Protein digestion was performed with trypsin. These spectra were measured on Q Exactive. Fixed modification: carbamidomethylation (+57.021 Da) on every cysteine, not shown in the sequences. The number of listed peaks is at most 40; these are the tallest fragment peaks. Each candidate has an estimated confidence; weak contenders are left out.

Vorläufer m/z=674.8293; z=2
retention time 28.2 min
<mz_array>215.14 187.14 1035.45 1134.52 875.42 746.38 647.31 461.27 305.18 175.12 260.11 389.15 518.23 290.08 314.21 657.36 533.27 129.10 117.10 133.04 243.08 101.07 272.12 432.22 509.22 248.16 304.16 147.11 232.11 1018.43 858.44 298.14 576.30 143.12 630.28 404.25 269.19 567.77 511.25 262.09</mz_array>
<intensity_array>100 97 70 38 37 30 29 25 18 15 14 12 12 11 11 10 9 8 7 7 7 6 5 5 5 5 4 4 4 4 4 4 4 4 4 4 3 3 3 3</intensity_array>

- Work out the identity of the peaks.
  - 175.12: y1
- 304.16: y2
- 432.22: y3
- 533.27: y4
- 647.31: y5
- 746.38: y6
- 875.42: y7
- 1035.45: y8
- 518.23: y8^2
- 1134.52: y9
- 567.77: y9^2
- 215.14: b2
- 314.21: b3
- 630.28: y5-NH3
- 1018.43: y8-NH3
- 509.22: y8-H2O^2
- 187.14: a2
- 232.11: internal VC-CO
- 260.11: internal VC
- 262.09: internal CE-CO
- 290.08: internal CE
- 389.15: internal VCE
- 101.07: Q immonium
- 133.04: C(cam) immonium

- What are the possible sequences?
  TLVCEVNTQER (high)

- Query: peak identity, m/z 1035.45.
  The ion y8 gives the peak at m/z 1035.45; it corresponds to the last 8 residues (CEVNTQER), charge 1+.